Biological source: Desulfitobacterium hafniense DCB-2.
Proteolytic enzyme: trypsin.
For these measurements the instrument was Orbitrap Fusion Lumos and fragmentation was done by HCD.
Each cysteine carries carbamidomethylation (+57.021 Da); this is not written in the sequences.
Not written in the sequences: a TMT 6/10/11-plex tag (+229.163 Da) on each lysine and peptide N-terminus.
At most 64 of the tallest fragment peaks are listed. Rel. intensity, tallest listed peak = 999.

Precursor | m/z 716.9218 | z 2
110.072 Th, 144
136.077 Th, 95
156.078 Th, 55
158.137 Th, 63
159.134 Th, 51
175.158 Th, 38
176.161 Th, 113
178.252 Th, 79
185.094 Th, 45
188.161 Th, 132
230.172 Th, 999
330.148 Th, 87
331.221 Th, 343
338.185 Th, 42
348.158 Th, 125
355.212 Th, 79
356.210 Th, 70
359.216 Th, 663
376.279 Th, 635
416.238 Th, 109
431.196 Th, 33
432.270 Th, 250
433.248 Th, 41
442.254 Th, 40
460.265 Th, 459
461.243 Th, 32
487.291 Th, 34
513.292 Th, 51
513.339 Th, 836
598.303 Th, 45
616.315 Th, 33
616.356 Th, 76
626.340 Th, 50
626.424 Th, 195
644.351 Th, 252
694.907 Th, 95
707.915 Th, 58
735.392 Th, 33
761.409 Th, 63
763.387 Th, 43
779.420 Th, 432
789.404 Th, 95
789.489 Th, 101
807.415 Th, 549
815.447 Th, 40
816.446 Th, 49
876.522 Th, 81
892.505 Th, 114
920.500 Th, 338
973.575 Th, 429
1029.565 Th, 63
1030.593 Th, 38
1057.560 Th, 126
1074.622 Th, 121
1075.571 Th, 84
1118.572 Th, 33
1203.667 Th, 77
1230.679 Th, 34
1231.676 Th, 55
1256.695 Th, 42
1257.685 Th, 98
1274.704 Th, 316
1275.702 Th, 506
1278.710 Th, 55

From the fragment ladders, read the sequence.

Since the precursor at m/z 716.9218 has charge 2+, its neutral mass is 1431.829 Da.

Take water plus a proton (19.018) as the start and read the y series from the C-terminus:
y1 376.279: +357.261 = K(+229.16)
y2 513.339: +137.060 = H
y3 626.424: +113.085 = L/I
y4 789.489: +163.065 = Y
y5 876.522: +87.033 = S
y6 973.575: +97.053 = P
y7 1074.622: +101.047 = T
Remainder from the last y ion to MH+: 358.21 = E with the terminal +229.16

Stepping through the b ions from the N-terminus, beginning from a proton (1.007):
b1 359.216: +358.209 = E with the terminal +229.16
b2 460.265: +101.049 = T
b4 644.351: +184.086 = possibly P + S
b5 807.415: +163.064 = Y
b6 920.500: +113.085 = L/I
b7 1057.560: +137.060 = H
Subtract the last b ion from the whole peptide (MH+, less water): 357.27 = K(+229.16)

ETPSYIHK is the matched peptide, and its calculated mass is 1431.813 Da. The steps do not tell L from I, so the letters chosen there are not shown by the ladders.

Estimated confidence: 0.99
Peak annotations: 230.172 is cleaved tag, 513.339 is y2, 359.216 is b1, 376.279 is y1, 807.415 is b5, 460.265 is b2, 779.420 is a5, 973.575 is y6, 331.221 is a1, 920.500 is b6, 644.351 is b4, 432.270 is a2, 626.424 is y3, 110.072 is imm(H), 1057.560 is b7, 348.158 is internal-PSY, 1074.622 is y7, 892.505 is a6, 789.489 is y4, 789.404 is b5-H2O, 136.077 is imm(Y), 330.148 is internal-PSY-H2O, 876.522 is y5, 616.356 is a4, 1029.565 is a7, 707.915 is p-H2O++, 626.340 is b4-H2O, 598.303 is internal-PSYIH, 185.094 is internal-PS, 442.254 is b2-H2O, 487.291 is y6++, 461.243 is internal-PSYI